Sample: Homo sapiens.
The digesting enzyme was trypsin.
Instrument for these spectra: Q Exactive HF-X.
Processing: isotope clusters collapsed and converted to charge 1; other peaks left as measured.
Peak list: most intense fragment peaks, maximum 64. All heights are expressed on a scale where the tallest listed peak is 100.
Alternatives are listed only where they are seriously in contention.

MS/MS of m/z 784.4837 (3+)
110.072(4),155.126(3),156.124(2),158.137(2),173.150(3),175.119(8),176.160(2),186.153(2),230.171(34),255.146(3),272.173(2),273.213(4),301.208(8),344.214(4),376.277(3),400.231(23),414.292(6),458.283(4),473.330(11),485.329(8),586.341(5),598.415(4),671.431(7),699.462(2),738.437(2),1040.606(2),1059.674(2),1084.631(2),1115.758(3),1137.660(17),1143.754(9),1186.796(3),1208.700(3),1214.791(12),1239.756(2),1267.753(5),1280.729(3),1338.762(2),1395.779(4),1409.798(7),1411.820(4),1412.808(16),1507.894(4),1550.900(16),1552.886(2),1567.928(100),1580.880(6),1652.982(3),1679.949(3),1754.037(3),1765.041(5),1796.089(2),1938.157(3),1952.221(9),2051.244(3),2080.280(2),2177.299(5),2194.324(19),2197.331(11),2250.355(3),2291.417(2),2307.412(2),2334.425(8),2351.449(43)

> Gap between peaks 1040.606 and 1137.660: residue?
The two peaks differ by 97.054; this matches proline (P), residue mass 97.053.

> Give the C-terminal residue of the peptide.
R = arginine.

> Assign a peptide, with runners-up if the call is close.
(tmt)-ALAITSK(tmt)APPAK(tmt)DGAPR
Conf.: confident
Competing matches: none

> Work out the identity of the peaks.
m/z 175.119: y1
m/z 272.173: y2
m/z 400.231: y4
m/z 1040.606: y8
m/z 1137.660: y9
m/z 1208.700: y10
m/z 1652.982: y12
m/z 1754.037: y13
m/z 1938.157: y15
m/z 2051.244: y16
m/z 301.208: b1
m/z 414.292: b2
m/z 485.329: b3
m/z 598.415: b4
m/z 699.462: b5
m/z 1143.754: b7
m/z 1214.791: b8
m/z 1952.221: b13
m/z 2080.280: b15
m/z 255.146: y2-NH3
m/z 273.213: a1
m/z 1115.758: a7
m/z 1186.796: a8
m/z 2351.449: precursor
m/z 738.437: internal PPAK(tmt)D
m/z 230.171: whole tag